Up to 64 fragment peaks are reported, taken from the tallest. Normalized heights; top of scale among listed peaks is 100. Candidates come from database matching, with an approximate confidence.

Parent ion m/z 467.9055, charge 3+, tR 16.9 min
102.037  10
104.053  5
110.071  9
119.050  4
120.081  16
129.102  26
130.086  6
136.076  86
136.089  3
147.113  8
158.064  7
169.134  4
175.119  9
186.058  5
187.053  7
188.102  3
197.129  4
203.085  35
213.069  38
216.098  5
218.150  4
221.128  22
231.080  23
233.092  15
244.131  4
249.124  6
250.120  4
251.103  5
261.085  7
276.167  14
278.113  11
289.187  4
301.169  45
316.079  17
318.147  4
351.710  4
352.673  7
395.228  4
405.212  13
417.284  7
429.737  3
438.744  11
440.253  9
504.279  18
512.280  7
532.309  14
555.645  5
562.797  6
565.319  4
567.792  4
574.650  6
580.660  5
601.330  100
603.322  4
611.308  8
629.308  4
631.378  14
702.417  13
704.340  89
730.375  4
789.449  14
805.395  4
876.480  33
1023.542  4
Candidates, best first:
1) YNTFSSAVDKAAK: 99%
PTMs: none
Intensity explained: 35%
Species: Akkermansia muciniphila
Cleavage: one end was not made by the enzyme
Matched peaks: imm(Y) 136.076 | y9 876.480 | y1-H2O 129.102 | imm(F) 120.081 | y8 789.449 | y5 532.309 | y6 631.378 | y7 702.417 | y9^2 438.744 | b2 278.113 | y12-NH3^2 611.308 | y1 147.113 | b2-NH3 261.085 | y4 417.284 | y10^2 512.280 | y11^2 562.797 | y1-NH3 130.086 | y7^2 351.710 | y3 289.187 | y10 1023.542 | y2 218.150 | y8^2 395.228 | a2 250.120 | y9-H2O^2 429.737

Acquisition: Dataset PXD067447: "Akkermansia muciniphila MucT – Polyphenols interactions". Sampled organism(s): Akkermansia muciniphila ATCC BAA-835. Sample details: strain: MucT (ATCC BAA-835); material: cells; medium: basal medium; treatment: vehicle control; time: 12 h. The protein sample was treated with trypsin for digestion. The instrument in this experiment was Orbitrap Exploris 480; ions were fragmented by HCD.